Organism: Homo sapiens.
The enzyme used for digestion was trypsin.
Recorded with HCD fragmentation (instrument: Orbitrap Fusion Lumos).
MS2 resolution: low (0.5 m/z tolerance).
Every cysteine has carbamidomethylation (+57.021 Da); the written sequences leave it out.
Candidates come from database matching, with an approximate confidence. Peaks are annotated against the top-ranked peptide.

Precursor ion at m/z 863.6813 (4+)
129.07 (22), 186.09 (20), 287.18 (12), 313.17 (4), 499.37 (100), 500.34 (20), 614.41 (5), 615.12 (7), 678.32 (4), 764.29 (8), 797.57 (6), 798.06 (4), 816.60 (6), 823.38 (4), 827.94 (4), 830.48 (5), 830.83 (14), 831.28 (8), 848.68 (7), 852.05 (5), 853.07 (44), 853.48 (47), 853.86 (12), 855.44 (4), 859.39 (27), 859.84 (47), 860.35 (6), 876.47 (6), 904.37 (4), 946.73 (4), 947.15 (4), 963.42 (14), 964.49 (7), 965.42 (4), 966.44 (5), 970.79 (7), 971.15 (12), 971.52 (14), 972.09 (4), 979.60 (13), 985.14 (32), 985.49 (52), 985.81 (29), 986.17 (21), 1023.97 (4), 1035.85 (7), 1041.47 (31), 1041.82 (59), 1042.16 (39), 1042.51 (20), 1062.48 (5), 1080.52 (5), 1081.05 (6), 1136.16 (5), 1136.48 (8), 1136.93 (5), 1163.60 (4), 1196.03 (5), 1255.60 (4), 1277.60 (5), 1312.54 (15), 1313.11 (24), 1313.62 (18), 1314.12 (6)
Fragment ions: no ion series assigned
Suggested sequence: not identified